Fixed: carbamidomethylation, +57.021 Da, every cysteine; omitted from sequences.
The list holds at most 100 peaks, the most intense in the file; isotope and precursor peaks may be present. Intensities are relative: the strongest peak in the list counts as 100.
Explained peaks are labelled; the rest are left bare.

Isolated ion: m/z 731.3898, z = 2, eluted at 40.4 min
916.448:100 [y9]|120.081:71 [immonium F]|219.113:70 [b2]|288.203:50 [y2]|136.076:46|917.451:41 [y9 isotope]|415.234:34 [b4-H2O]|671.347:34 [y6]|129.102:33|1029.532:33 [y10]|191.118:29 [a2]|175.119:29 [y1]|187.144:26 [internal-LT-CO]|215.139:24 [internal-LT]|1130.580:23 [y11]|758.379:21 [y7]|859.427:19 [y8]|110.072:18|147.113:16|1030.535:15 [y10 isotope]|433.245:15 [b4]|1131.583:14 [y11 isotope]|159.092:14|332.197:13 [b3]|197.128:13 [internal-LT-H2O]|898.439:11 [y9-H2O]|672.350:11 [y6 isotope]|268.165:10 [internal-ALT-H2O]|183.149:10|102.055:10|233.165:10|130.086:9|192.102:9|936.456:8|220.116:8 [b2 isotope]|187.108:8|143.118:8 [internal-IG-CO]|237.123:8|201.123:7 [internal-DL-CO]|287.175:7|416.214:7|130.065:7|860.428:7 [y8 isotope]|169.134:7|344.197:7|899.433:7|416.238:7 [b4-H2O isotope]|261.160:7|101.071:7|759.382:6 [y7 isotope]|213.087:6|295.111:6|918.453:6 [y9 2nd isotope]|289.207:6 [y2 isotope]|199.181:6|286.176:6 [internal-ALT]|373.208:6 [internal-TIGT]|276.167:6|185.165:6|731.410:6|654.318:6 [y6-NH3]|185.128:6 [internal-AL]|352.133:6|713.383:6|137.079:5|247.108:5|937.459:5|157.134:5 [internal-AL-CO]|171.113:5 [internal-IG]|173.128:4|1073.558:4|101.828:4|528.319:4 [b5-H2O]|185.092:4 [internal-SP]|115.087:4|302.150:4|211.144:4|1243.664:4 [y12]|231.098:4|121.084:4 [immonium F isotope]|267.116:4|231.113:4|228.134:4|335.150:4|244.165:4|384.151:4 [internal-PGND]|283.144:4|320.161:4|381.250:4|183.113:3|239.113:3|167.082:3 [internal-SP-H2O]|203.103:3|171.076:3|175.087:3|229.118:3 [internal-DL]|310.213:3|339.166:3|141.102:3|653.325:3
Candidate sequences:
1) FALTIGTSPGNDLR - 99%
Chemical formula: C64H104N18O21 | Calculated monoisotopic mass: 1460.7623 Da | Mass error: +1.8 ppm | Explained intensity: 67% | Bond coverage: 9 of 13 | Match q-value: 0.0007 | Protein: Valine--tRNA ligase (valS, A3DC83) | Taxon: Acetivibrio thermocellus

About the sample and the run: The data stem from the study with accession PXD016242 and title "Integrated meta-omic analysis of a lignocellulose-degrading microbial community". The peptides result from digestion with trypsin. Acquisition details: instrument Q Exactive, fragmentation HCD.